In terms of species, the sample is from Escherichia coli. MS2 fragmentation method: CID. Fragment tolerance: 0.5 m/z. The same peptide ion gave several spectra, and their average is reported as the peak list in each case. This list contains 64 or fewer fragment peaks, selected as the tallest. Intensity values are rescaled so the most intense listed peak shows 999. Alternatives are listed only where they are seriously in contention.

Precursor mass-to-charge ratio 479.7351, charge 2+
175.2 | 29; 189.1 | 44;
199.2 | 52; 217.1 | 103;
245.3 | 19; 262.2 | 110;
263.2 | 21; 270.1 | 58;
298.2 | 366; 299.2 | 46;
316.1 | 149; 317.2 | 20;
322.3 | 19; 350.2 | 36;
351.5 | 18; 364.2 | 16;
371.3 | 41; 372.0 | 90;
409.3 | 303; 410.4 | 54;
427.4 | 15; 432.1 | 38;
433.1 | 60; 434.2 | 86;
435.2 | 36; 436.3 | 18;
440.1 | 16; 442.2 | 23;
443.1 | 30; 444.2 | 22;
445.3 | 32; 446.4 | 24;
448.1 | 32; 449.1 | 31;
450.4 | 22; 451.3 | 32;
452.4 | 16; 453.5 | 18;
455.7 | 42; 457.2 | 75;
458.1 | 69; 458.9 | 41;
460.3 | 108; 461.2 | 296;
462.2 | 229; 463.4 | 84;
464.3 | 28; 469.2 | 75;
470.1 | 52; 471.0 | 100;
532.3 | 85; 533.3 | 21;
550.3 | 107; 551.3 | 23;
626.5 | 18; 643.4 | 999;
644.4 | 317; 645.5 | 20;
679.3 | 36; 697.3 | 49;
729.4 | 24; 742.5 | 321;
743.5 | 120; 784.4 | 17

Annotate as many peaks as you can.
| m/z | ion |
|---|---|
| 175.2 | y(1) +R |
| 262.2 | y(2) +S |
| 409.3 | y(3) +F |
| 643.4 | y(5) +YA |
| 742.5 | y(6) +V |
| 372.0 | y(6)²⁺ |
| 217.1 | b(2) +DT |
| 316.1 | b(3) +V |
| 550.3 | b(5) +YA |
| 697.3 | b(6) +F |
| 784.4 | b(7) +S |
| 199.2 | b(2)-H2O |
| 298.2 | b(3)-H2O |
| 461.2 | b(4)-H2O |
| 532.3 | b(5)-H2O |
| 679.3 | b(6)-H2O |
| 189.1 | a(2) |
| 451.3 | a(4) |
| 471.0 | precursor-H2O²⁺ |
| 410.4 | y(3)+i |
| 533.3 | b(5)-H2O+i |
| 551.3 | b(5)+i |
| 644.4 | y(5)+i |
| 743.5 | y(6)+i |

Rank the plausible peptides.
DTVYAFSR
Confidence in the match: very strong